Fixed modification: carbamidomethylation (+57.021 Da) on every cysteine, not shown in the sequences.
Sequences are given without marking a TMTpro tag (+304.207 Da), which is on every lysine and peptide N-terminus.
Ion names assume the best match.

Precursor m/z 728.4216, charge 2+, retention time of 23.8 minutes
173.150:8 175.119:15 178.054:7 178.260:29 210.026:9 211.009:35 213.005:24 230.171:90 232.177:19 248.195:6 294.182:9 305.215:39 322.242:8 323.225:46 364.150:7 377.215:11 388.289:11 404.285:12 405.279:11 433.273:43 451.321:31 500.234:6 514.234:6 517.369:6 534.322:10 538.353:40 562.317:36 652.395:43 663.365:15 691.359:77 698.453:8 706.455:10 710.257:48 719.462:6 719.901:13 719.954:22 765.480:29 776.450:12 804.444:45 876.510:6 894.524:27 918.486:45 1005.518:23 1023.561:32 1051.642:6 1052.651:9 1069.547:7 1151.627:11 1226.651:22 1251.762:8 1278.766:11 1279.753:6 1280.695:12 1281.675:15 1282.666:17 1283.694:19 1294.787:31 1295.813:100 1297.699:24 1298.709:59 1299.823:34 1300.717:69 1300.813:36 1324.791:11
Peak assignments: y1 451.321; y2 538.353; y3 652.395; y4 765.480; y5 894.524; y6 1023.561; b1 433.273; b2 562.317; b3 691.359; b4 804.444; b5 918.486; b6 1005.518; y5-H2O 876.510; a1 405.279; a2 534.322; a3 663.365; a4 776.450; precursor-NH3++ 719.901; whole tag 305.215
Suggested sequence: QEELNSK
Conf.: 99%
Modifications: only the fixed ones | Error: +4.1 ppm | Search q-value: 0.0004 | Source protein: Myosin light chain 3 (Myl3, P09542) | Location: 110-116 | Species: Mus musculus | Precursor neutral mass: 1454.829 Da

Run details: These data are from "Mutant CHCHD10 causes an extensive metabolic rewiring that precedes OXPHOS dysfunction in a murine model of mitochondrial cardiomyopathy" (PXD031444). Sample from Mus musculus. Sample conditions: material: heart. The sample was digested using trypsin. Fragmentation: HCD; instrument: Orbitrap Fusion Lumos.